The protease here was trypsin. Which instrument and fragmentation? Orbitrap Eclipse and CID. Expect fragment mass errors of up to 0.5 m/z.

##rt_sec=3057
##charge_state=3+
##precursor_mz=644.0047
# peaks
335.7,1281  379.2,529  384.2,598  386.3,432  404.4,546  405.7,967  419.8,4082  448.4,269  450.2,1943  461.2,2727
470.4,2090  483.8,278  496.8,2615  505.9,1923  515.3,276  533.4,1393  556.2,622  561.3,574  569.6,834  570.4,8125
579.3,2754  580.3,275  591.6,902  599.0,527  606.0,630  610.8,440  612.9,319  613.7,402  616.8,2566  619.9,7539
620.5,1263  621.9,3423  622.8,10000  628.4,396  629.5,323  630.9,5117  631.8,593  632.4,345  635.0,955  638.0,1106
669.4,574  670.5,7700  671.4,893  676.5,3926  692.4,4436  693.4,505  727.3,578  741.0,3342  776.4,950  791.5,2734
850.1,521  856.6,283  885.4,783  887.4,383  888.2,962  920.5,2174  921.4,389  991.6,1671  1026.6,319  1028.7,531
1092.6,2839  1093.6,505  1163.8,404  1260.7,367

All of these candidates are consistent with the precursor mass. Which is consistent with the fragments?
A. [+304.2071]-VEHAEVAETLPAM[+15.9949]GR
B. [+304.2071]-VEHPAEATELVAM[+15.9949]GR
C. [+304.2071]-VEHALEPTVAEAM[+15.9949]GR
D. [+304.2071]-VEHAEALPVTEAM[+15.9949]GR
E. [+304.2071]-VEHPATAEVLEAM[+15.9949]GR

Candidate E.

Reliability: 99%
Peak labels: b3++ at 335.7, y3+ at 379.2, b4++ at 384.2, b1+ at 404.4, b5++ at 419.8, y4+ at 450.2, b6++ at 470.4, b7++ at 505.9, b2-H2O+ at 515.3, b2+ at 533.4, b8++ at 570.4, y5+ at 579.3, y5+ M+1 at 580.3, b9++ at 619.9, y12-H2O++ at 621.9, y12++ at 630.9, p-H2O+++ at 638.0, b3+ at 670.5, b3+ M+1 at 671.4, b10++ at 676.5, y6+ at 692.4, y6+ M+1 at 693.4, b11++ at 741.0, b12++ at 776.4, y7+ at 791.5, b13++ at 850.1, y8+ at 920.5, y8+ M+1 at 921.4, y9+ at 991.6, y10+ at 1092.6, y10+ M+1 at 1093.6, y11+ at 1163.8, y12+ at 1260.7